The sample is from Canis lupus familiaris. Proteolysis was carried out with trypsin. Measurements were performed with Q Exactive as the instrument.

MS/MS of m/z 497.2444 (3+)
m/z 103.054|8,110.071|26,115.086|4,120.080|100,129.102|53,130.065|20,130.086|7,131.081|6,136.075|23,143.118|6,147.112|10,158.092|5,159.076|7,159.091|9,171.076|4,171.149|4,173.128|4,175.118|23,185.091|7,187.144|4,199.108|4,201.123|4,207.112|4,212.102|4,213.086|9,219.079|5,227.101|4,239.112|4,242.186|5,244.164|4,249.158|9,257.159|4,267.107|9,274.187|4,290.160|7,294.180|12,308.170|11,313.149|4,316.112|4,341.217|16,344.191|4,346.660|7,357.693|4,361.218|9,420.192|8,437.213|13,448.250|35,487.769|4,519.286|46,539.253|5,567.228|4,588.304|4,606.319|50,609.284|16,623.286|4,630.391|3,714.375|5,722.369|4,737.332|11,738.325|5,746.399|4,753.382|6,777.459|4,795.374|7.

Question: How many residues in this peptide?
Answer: The peptide is 13 residues long.

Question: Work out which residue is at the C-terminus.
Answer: R, that is, arginine.

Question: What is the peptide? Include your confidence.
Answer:
#1 GIHEWNFSASSVR (99%)

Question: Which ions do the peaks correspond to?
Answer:
110.071	imm(H)
120.080	imm(F)
131.081	internal SA-28
143.118	a2
158.092	y1-17
159.076	internal SA
159.091	imm(W)
175.118	y1
239.112	internal HE-28
257.159	y2-17
267.107	internal HE
274.187	y2
290.160	b3-18
308.170	b3
344.191	y3-17
361.218	y3
437.213	b4
448.250	y4
519.286	y5
567.228	internal HEWN
588.304	y6-18
606.319	y6
623.286	b5
737.332	b6
753.382	y7